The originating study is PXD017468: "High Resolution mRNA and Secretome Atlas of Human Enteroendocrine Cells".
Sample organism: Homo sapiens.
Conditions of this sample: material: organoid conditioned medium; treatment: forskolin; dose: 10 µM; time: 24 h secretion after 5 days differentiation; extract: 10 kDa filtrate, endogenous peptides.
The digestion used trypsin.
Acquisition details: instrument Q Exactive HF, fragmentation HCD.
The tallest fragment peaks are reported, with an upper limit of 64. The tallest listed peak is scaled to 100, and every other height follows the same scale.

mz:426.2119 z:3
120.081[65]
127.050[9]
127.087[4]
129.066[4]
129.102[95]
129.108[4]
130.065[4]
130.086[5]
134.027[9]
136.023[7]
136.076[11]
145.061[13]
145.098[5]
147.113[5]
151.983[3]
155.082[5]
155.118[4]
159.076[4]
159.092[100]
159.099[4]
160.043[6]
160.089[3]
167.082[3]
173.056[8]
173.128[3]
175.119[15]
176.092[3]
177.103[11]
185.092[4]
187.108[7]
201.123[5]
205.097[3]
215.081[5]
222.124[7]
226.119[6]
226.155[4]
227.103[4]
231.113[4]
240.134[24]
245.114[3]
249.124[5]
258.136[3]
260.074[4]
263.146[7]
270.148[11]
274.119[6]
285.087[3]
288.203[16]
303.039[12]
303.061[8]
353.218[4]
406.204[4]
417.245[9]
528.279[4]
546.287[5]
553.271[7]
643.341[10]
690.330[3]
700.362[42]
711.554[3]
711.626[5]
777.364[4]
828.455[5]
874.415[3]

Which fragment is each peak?
175.119 (y1+), 288.203 (y2+), 417.245 (y3+), 546.287 (y4+), 643.341 (y5+), 700.362 (y6+), 828.455 (y7+), 173.056 (b2+), 528.279 (y4-H2O+), 145.061 (a2+), 120.081 (immonium F)

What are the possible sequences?
1. DGFEKGPEELR (0.99)

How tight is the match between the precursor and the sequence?
A theoretical m/z of 426.2105 puts the error at +3.4 ppm.

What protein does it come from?
Thiosulfate sulfurtransferase (TST, Q16762), residues 220 to 230.